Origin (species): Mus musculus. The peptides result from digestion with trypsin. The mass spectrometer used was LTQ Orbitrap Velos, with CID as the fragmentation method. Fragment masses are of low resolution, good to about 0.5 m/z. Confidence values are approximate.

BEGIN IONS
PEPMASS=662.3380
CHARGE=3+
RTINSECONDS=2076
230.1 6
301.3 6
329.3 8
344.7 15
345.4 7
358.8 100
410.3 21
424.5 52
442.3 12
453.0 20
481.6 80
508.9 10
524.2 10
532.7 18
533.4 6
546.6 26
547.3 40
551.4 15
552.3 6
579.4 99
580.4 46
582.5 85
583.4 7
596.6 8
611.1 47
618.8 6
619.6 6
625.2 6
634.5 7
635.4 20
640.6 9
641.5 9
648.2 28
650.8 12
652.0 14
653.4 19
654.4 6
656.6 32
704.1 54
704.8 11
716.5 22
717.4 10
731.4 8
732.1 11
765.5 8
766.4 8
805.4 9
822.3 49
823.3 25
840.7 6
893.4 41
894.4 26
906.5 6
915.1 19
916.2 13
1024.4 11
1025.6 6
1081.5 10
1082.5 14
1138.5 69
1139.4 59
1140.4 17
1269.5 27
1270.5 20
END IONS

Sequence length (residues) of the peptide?
The peptide has 16 residues.

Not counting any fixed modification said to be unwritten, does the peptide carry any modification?
Yes (a TMT 6/10/11-plex tag on the N-terminus).

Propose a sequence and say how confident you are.
[TMT6plex]-VLHHMGGMAGLQSMMR
Chance of being right: 0.99

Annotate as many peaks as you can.
524.2 -> y(4); 765.5 -> y(6); 822.3 -> y(7); 893.4 -> y(8); 1024.4 -> y(9); 1081.5 -> y(10); 1138.5 -> y(11); 1269.5 -> y(12); 635.4 -> y(12)++; 704.1 -> y(13)++; 442.3 -> b(2); 579.4 -> b(3); 716.5 -> b(4); 358.8 -> b(4)++; 424.5 -> b(5)++; 453.0 -> b(6)++; 481.6 -> b(7)++; 547.3 -> b(8)++; 582.5 -> b(9)++; 611.1 -> b(10)++; 731.4 -> b(12)++; 840.7 -> b(14)++; 301.3 -> a(1); 551.4 -> a(3); 532.7 -> y(10)-NH3++ or y(10)-H2O++; 656.6 -> parent-H2O+++; 580.4 -> b(3) isotope; 717.4 -> b(4) isotope; 823.3 -> y(7) isotope; 894.4 -> y(8) isotope; 1025.6 -> y(9) isotope; 1139.4 -> y(11) isotope; 1270.5 -> y(12) isotope

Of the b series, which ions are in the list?
b2, b3, b4, b5, b6, b7, b8, b9, b10, b12 and b14.

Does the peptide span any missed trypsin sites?
Missed sites: 0.

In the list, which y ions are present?
y4, y6, y7, y8, y9, y10, y11, y12 and y13.

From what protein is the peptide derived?
Signal recognition particle subunit SRP54 (Srp54, P14576), residues 470 to 485 (shared; other genes: 1).